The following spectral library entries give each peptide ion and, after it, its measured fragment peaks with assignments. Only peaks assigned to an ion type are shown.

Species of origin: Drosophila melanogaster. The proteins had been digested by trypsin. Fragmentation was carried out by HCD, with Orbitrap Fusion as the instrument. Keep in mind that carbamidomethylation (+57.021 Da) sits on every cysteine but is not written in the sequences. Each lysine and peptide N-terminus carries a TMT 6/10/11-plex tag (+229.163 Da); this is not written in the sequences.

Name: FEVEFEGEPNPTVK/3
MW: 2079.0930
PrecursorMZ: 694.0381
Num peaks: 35
120.081 34 imm F
159.076 4 internal-EG-CO
171.113 11 internal-PT-CO
181.097 9 internal-PT-H2O
184.108 18 internal-PN-CO
187.071 8 internal-EG
199.107 9 internal-PT
212.103 50 internal-PN
230.170 42 cleaved tag
249.123 3 internal-EF-CO
277.118 6 internal-EF
337.225 26 y_4++
349.243 5 a_1
376.275 64 y_1
377.238 13 b_1
475.343 44 y_2
478.286 6 a_2
506.281 45 b_2
558.381 5 y_3-H2O
576.391 38 y_3
577.354 8 a_3
605.349 31 b_3
655.434 7 y_4-H2O
673.443 100 y_4
706.396 9 a_4
734.391 80 b_4
787.486 9 y_5
853.464 10 a_5
881.459 29 b_5
884.539 12 y_6
982.507 8 a_6
1010.502 26 b_6
1067.522 27 b_7
1168.570 17 a_8
1196.565 22 b_8
Confidence: 0.99

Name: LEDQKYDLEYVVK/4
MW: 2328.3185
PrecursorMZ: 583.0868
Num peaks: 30
136.076 97 imm Y
230.170 34 cleaved tag
235.144 11 internal-YV-CO
238.175 3 y_2++
243.134 3 internal-LE
263.139 3 internal-YV
279.097 5 internal-YD
315.259 3 a_1
343.254 6 b_1
359.249 2 y_1-NH3
376.275 59 y_1
472.296 6 b_2
475.344 85 y_2
527.819 3 b_5-H2O++
528.313 2 b_5-NH3++
536.824 29 b_5++
574.412 21 y_3
587.323 19 b_3
618.354 5 b_6++
618.855 5 b_6++ M+1
636.358 5 internal-KYD
675.868 100 b_7++
732.411 17 b_8++
732.912 23 b_8++ M+1
737.474 8 y_4
764.416 4 internal-DQKY
796.932 42 b_9++
797.433 48 b_9++ M+1
878.467 3 b_10++
878.965 5 b_10++ M+1
Confidence: 0.99

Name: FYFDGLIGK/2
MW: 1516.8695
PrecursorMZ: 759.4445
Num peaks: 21
120.081 16 imm F
136.076 40 imm Y
230.169 100 cleaved tag
349.244 13 a_1
376.276 14 y_1
377.238 33 b_1
433.297 36 y_2
512.306 14 a_2
540.302 22 b_2
546.381 22 y_3
659.374 7 a_3
687.371 10 b_3
716.487 37 y_5
802.397 40 b_4
831.514 11 y_6
859.417 17 b_5
944.507 20 a_6
972.496 20 b_6
978.584 14 y_7
1085.586 9 b_7
1141.642 10 y_8
Confidence: 0.99

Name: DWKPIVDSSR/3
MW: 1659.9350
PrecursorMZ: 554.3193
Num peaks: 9
175.119 38 y_1
230.169 100 cleaved tag
345.197 37 b_1
349.183 61 y_3
444.771 45 b_3++
549.840 34 b_5++
656.886 28 b_7++
658.880 21 y_9++
773.415 21 y_7
Confidence: 0.98

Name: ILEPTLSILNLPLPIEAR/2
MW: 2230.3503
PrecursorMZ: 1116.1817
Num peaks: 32
158.092 8 y_1-NH3
175.119 31 y_1
183.149 11 internal-LP-CO
211.144 14 internal-LP
230.170 100 cleaved tag
246.156 29 y_2
315.259 55 a_1
340.186 9 internal-LEP
343.254 84 b_1
428.343 11 a_2
456.338 64 b_2
557.386 20 a_3
568.310 7 y_5-NH3
585.336 17 y_5
585.381 79 b_3
755.489 7 a_5
778.444 11 y_7-NH3
783.481 7 b_5
795.470 14 y_7
896.565 11 b_6
908.558 8 y_8
909.558 9 y_8 M+1
965.584 7 b_7-H2O
1135.676 11 y_10
1136.682 15 y_10 M+1
1209.773 5 b_9
1248.766 6 y_11
1323.812 10 b_10
1335.796 9 y_12
1629.965 7 y_15-NH3
1646.981 23 y_15
1776.029 7 y_16
Confidence: 0.99